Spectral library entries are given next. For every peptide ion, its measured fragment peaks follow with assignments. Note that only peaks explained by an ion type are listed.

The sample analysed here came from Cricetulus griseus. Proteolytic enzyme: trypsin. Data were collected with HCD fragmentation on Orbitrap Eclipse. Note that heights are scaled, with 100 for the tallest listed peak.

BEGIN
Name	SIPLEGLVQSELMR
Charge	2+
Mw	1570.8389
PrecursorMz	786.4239
mz	relative abundance	Annotation
173.128	21	a2
175.119	6	y1
183.149	35	internal-IP-CO
201.123	7	b2
211.144	30	internal-IP
298.176	3	b3
300.156	3	internal-LEG
306.160	3	y2
340.185	22	internal-PLE
397.206	8	internal-PLEG
419.244	4	y3
510.291	17	internal-PLEGL
548.283	4	y4
609.360	8	internal-PLEGLV
635.316	12	y5
677.361	7	y12-H2O++
686.366	100	y12++
745.364	3	y6-H2O
763.375	27	y6
844.441	2	y7-H2O
862.443	39	y7
975.532	8	y8
1032.549	47	y9
1143.580	3	y10-H2O
1161.590	50	y10
1274.666	15	y11
1371.725	25	y12
END
How sure: 99%

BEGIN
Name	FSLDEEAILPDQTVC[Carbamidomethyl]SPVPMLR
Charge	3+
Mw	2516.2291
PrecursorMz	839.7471
mz	relative abundance	Annotation
173.128	7	internal-SL-CO
175.118	9	y1
197.128	4	internal-PV
201.123	7	internal-SL
212.102	6	internal-QT-H2O
213.087	6	internal-PD
229.119	8	internal-LD
230.114	8	internal-QT
235.108	7	b2
330.128	6	internal-EEA
330.179	5	b3-H2O
341.145	18	internal-PDQ
356.710	8	y6++
442.196	9	internal-PDQT
463.218	5	b4
516.295	39	y4
712.419	46	y6
741.367	12	y13-H2O++
741.854	6	y13-NH3++
750.375	18	y13++
774.340	11	b7-H2O
792.342	13	b7
799.451	32	y7
806.915	18	y14++
887.416	8	b8-H2O
905.426	19	b8
959.478	100	y8
1000.507	7	b9-H2O
1018.514	16	b9
1058.536	26	y9
1159.593	18	y10
1482.734	6	y13-NH3
1499.747	9	y13
END
How sure: 99%

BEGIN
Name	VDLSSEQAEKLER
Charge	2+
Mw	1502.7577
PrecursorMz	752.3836
mz	relative abundance	Annotation
173.128	11	internal-LS-CO
175.119	47	y1
187.107	9	a2
201.123	19	internal-LS
215.102	36	b2
304.162	8	y2
316.149	10	internal-DLS
328.187	19	b3
397.209	9	b4-H2O
415.219	14	b4
417.245	18	y3
501.765	9	y8++
588.795	64	y10++
636.324	9	y11-H2O++
636.827	9	y11-NH3++
645.338	96	y11++
674.382	26	y5
702.851	65	y12++
743.381	100	p-H2O++
745.414	43	y6
759.359	8	b7
873.475	44	y7
1002.523	41	y8
1089.549	75	y9
1176.581	75	y10
END
How sure: 99%

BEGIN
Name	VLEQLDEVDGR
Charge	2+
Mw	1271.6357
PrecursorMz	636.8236
mz	relative abundance	Annotation
175.119	26	y1
185.164	100	a2
213.159	57	b2
215.139	9	internal-LE-CO
232.140	39	y2
240.097	28	internal-EQ-H2O
243.134	14	internal-LE
258.108	13	internal-EQ
342.202	10	b3
347.168	20	y3
353.181	8	internal-LEQ-H2O
371.192	15	internal-LEQ
446.233	17	y4
457.225	13	y8-H2O++
470.260	10	b4
575.276	31	y5
690.303	83	y6
803.386	73	y7
913.435	9	y8-H2O
914.423	20	y8-NH3
931.443	57	y8
1042.470	18	y9-H2O
1060.487	94	y9
1173.572	11	y10
END
How sure: 99%